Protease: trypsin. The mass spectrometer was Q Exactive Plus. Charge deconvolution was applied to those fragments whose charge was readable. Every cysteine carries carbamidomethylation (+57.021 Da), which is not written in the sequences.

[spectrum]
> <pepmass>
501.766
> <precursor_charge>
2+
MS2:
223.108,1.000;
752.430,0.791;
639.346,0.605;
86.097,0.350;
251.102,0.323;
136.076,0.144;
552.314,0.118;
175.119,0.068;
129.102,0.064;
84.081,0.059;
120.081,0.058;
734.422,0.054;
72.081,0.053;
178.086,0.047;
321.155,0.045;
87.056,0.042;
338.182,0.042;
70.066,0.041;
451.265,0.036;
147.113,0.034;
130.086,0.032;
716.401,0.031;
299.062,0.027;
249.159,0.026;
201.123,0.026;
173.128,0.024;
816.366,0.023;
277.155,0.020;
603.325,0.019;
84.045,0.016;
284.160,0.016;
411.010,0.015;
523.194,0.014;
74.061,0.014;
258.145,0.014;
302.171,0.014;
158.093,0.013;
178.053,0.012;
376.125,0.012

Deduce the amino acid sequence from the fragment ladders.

Precursor m/z 501.766 at 2+ works out to 1001.517 Da neutral mass.

y ladder (C-terminus first), start = water + proton (19.018):
y1 175.119: +156.101 = R
y2 338.182: +163.063 = Y
y3 451.265: +113.083 = L/I
y4 552.314: +101.049 = T
y5 639.346: +87.032 = S
y6 752.430: +113.084 = L/I
From the last y ion to the intact peptide (MH+): 250.09 = a gap that fits S + Y (order open)

The steps fix [gap 250.09]LSTLYR, where a mass stands for residues that they leave open. Mass does not tell L from I, so L stands for either.

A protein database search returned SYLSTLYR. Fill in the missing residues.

Gap 250.09 -> SY (250.095)
Total: 1001.518 Da calculated, 1001.517 Da from the precursor.

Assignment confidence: 0.99
Marked peaks:
mz,ion
74.06,Imm-T
86.10,Imm-L/I
136.08,Imm-Y
158.09,y(1)-NH3
173.13,LS-CO internal
175.12,y(1)
201.12,LS internal
223.11,a(2)
249.16,YL-CO internal
251.10,b(2)
277.16,YL internal
284.16,LST-H2O internal
302.17,LST internal
321.16,y(2)-NH3
338.18,y(2)
451.27,y(3)
552.31,y(4)
639.35,y(5)
734.42,y(6)-H2O
752.43,y(6)